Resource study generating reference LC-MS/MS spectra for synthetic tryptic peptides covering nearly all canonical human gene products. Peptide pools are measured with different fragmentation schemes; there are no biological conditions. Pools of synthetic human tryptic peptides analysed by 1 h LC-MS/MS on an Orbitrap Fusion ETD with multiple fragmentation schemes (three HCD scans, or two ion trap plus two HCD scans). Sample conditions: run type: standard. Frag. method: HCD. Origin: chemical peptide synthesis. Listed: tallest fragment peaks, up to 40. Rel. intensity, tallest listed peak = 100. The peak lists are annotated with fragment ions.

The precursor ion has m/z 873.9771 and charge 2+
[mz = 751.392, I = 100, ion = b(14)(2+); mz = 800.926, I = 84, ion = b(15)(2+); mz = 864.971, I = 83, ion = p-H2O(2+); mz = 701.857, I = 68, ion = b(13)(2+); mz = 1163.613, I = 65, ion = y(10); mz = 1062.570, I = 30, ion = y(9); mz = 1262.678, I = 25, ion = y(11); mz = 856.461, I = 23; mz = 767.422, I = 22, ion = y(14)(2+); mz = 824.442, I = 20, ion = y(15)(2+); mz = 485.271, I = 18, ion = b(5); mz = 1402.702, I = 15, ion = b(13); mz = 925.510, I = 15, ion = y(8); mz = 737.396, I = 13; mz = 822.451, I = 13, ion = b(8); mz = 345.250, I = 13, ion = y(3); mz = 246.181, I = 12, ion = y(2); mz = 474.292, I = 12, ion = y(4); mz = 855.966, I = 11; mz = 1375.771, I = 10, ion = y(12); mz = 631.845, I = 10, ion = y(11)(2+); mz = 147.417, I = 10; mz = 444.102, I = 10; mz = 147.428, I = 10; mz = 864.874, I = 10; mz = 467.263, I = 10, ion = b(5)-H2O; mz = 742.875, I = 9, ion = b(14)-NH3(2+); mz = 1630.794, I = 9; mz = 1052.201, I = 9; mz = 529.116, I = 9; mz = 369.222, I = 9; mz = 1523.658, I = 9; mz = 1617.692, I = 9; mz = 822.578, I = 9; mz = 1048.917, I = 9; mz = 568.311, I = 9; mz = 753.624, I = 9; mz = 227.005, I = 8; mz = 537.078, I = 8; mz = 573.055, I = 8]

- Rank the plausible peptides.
  VNGTLVTHSNHLEVVK
Probability: 0.99